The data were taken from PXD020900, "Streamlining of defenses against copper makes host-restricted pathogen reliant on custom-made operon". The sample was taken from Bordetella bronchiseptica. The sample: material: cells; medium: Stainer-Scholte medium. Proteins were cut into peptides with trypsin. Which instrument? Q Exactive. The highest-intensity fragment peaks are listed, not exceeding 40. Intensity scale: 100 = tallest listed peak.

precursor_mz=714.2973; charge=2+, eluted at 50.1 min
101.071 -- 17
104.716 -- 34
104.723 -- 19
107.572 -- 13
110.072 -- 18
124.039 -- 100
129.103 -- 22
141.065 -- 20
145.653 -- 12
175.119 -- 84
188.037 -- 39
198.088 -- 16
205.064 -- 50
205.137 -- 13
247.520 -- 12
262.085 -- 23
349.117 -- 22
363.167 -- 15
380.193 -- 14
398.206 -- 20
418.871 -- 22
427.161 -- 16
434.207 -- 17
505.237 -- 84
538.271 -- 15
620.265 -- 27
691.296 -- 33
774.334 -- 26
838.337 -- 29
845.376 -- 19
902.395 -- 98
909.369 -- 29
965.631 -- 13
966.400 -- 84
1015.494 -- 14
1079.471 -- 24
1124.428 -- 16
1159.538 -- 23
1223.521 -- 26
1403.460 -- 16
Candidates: {"GM[+15.9949]GSLGAM[+15.9949]ADGSADR": "99%"}
Modifications: oxidation on M2 and oxidation on M8
Formula: C53H90N18O24S2
Monoisotopic mass: 1426.5817 Da
Intensity explained: 60%
Bond coverage: 10 of 14
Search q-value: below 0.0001
Taxon: Bordetella bronchiseptica
Observed mass: 1426.580 Da
Assignments: {"b2-CH4SO": 141.065, "y1": 175.119, "b3-CH4SO": 198.088, "b2": 205.064, "b3": 262.085, "b4": 349.117, "y5": 505.237, "y6": 620.265, "y7": 691.296, "y8-CH4SO": 774.334, "y8": 838.337, "y9-CH4SO": 845.376, "y10-CH4SO": 902.395, "y9": 909.369, "y10": 966.400, "y11": 1079.471, "y13-CH4SO": 1159.538, "y13": 1223.521}